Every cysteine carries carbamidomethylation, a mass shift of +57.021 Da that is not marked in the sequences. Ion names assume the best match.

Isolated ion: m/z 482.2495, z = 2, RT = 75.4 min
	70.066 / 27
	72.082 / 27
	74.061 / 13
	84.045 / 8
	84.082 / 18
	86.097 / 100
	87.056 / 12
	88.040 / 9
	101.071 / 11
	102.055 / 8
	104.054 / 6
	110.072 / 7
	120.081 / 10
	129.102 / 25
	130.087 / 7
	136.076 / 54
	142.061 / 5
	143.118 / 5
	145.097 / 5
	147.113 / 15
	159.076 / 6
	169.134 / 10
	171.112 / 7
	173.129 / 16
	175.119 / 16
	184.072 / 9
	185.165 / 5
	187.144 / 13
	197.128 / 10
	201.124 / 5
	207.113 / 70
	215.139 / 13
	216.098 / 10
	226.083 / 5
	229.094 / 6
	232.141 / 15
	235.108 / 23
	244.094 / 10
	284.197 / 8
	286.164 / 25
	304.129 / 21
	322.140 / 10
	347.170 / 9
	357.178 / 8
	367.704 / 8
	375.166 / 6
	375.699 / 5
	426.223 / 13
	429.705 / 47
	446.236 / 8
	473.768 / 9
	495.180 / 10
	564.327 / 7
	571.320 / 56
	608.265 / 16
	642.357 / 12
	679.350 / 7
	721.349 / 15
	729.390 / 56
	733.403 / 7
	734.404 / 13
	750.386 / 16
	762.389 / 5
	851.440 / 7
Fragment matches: 70.066 -> immonium P, 84.045 -> immonium E-H2O, 86.097 -> immonium L/I, 102.055 -> immonium E, 136.076 -> immonium Y, 159.076 -> internal SA, 175.119 -> y1+, 207.113 -> a2+, 232.141 -> y2+, 235.108 -> b2+, 286.164 -> y5++, 304.129 -> b3-H2O+, 322.140 -> b3+, 375.166 -> b4-H2O+, 571.320 -> y5+, 642.357 -> y6+, 729.390 -> y7+
Proposed sequence: AYSAPLEGR - confident, 98%
Precursor error: +2.4 ppm
Backbone bonds with an ion: 5 of 8
Observed mass: 962.484 Da
Order not fixed by the main ion series: A1-Y2, P5-E7
Probable co-eluting peptide: NELLCCR, charge 2, m/z 482.72; its peaks: 244.094 -> b2+, 357.178 -> b3+, 495.180 -> y3+, 608.265 -> y4+, 721.349 -> y5+

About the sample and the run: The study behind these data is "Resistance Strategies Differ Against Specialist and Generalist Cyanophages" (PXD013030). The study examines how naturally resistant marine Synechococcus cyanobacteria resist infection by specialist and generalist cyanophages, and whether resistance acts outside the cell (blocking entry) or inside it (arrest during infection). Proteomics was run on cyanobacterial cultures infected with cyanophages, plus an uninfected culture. Sample details: organism: Synechococcus; treatment: cyanophage infection. The digestion used trypsin. Fragment spectra were generated by HCD and measured on Q Exactive.